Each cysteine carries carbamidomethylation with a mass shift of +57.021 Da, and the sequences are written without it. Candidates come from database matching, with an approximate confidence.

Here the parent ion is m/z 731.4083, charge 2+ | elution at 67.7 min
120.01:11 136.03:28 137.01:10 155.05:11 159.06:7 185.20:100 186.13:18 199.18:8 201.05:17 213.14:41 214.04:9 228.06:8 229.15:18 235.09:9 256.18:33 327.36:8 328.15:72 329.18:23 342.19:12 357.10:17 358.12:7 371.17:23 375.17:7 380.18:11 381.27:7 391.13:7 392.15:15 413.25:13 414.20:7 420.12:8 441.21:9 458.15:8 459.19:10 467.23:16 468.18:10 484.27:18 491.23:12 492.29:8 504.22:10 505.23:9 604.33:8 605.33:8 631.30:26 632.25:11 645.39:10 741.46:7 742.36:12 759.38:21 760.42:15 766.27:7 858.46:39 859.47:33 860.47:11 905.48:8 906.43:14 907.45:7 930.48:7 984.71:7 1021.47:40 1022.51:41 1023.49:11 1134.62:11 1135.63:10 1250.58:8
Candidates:
* VLDLYVQFLDTK(+8) [0.99]
Mods: a heavy SILAC label on K12
Precursor mass error: +1.0 ppm
Explained intensity: 54%
Bond coverage: 10 of 11
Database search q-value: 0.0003
Protein match: Coatomer subunit epsilon (SEC28, P40509)
Location: 59-70
Measured neutral mass: 1460.802 Da
Peak annotations: y(1) 155.05 | y(2) 256.18 | y(3) 371.17 | y(4) 484.27 | y(5) 631.30 | y(6) 759.38 | y(6)^2 380.18 | y(7) 858.46 | y(8) 1021.47 | y(9) 1134.62 | b(2) 213.14 | b(3) 328.15 | b(4) 441.21 | b(5) 604.33 | y(4)-17 467.23 | y(6)-18 741.46 | y(6)-17 742.36 | a(2) 185.20 | a(4) 413.25 | imm(F) 120.01 | imm(Y) 136.03 | y(5) M+1 632.25

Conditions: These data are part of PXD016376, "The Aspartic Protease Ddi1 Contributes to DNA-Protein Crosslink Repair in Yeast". The biological source of the sample is Saccharomyces cerevisiae. Sample details: material: chromatin fraction. Proteins were cut into peptides with trypsin. Data were collected with HCD fragmentation on Orbitrap Fusion. Fragment masses are of low resolution, good to about 0.5 m/z.